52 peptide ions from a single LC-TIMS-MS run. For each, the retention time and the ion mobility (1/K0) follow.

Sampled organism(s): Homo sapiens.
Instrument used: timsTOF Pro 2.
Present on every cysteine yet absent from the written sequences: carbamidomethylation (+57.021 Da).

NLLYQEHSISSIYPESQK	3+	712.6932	64.6	0.930
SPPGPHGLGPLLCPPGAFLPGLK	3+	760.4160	90.6	0.930
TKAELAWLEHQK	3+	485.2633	46.0	0.821
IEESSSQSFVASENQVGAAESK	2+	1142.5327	53.8	1.268
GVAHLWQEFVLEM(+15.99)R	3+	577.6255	80.2	0.847
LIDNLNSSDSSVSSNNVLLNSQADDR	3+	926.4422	70.6	1.024
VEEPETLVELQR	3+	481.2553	64.1	0.808
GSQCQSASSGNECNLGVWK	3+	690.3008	52.2	0.898
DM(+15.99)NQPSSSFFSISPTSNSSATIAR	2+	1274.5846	77.1	1.306
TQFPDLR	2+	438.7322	52.4	0.829
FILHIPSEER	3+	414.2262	60.9	0.763
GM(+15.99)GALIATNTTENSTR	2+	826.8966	41.5	1.065
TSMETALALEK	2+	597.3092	57.7	0.942
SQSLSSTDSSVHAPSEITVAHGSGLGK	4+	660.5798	53.9	0.978
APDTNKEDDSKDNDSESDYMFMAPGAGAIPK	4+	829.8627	68.1	0.976
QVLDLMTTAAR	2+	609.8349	65.2	0.936
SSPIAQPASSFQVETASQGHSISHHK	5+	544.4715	46.9	0.887
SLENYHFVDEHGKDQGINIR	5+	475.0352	54.5	0.848
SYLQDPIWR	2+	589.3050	68.9	0.920
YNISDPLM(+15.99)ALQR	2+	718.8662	76.2	1.009
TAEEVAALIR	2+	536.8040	60.0	0.881
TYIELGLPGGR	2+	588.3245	69.1	0.921
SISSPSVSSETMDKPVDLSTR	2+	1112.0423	58.5	1.212
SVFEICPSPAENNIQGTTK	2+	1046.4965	66.4	1.199
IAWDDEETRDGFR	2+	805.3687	55.5	1.071
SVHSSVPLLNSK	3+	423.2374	43.7	0.781
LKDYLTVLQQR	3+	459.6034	61.4	0.798
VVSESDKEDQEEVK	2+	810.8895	43.1	1.141
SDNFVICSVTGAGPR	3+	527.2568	65.7	0.857
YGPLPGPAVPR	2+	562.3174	58.4	0.898
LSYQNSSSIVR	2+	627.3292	44.7	0.952
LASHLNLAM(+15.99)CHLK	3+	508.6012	41.8	0.860
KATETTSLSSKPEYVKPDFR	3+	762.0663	43.9	0.959
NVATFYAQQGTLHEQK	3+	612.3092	48.2	0.923
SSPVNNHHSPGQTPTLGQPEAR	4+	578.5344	33.7	0.918
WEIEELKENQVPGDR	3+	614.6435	61.3	0.903
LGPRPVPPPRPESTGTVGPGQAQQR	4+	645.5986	43.8	1.025
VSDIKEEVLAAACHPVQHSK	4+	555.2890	54.7	0.853
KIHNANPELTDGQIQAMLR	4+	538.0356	60.0	0.878
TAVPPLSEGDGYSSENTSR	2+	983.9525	53.0	1.149
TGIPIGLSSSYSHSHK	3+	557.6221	46.3	0.883
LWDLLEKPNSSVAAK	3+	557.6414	67.0	0.860
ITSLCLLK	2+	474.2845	61.6	0.851
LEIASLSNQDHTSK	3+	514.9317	45.0	0.844
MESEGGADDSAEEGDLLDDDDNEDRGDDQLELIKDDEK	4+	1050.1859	70.8	1.178
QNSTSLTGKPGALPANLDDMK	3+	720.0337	60.5	0.924
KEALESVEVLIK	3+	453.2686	65.5	0.802
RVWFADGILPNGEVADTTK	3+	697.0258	77.1	0.895
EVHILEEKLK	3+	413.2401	53.3	0.754
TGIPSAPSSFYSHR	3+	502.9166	53.2	0.831
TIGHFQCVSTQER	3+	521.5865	37.9	0.821
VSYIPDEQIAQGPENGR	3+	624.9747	60.5	0.931